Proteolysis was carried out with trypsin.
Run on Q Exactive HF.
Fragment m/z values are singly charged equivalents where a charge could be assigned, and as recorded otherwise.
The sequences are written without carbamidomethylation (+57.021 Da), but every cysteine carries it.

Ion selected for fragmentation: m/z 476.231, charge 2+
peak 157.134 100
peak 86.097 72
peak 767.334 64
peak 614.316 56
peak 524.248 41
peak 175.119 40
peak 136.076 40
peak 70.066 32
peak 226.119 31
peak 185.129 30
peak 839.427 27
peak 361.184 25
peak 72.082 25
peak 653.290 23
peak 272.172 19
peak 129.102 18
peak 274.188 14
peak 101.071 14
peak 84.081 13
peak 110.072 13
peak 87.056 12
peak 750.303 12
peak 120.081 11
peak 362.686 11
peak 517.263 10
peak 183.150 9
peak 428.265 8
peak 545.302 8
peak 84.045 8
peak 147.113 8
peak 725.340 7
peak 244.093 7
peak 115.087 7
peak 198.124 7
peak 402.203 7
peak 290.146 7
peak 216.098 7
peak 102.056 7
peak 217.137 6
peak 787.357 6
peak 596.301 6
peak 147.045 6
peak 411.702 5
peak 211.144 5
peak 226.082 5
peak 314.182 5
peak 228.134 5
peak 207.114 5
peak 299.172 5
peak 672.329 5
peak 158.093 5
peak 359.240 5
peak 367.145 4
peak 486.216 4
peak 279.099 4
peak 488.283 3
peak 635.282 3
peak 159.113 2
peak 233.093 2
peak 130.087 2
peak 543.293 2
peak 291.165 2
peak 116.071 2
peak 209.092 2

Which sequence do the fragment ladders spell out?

The precursor at m/z 476.231, charge 2+, has a neutral mass of 950.447 Da.

Stepping through the y ions from the C-terminus, beginning from water plus a proton (19.018):
y1 175.119: +156.101 = R
y2 290.146: +115.027 = D
y3 361.184: +71.038 = A
y4 524.248: +163.064 = Y
y5 653.290: +129.042 = E
y6 767.334: +114.044 = N
Going from the last y ion to the whole peptide (MH+): 184.12 = a gap, perhaps A + L/I

From the N-terminus, the b series, with one proton (1.007) as its origin:
b2 185.129: +184.122 = a gap, perhaps A + L/I
b3 299.172: +114.043 = N

Putting the steps together: {184.122}NEYADR. This is not a full sequence.

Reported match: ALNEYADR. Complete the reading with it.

AL weighs 184.121, for the gap of 184.122.
Its calculated mass is 950.446 Da, and the precursor gives 950.447.

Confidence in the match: secure, 99%
Marked peaks:
175.119 → y1
290.146 → y2
361.184 → y3
524.248 → y4
653.290 → y5
767.334 → y6
185.129 → b2
299.172 → b3
158.093 → y1-NH3
635.282 → y5-H2O
750.303 → y6-NH3
157.134 → a2
216.098 → int. NE-CO
226.082 → int. NE-H2O
228.134 → int. LN
244.093 → int. NE
84.045 → imm(E-H2O)
86.097 → imm(L/I)
87.056 → imm(N)
102.056 → imm(E)
136.076 → imm(Y)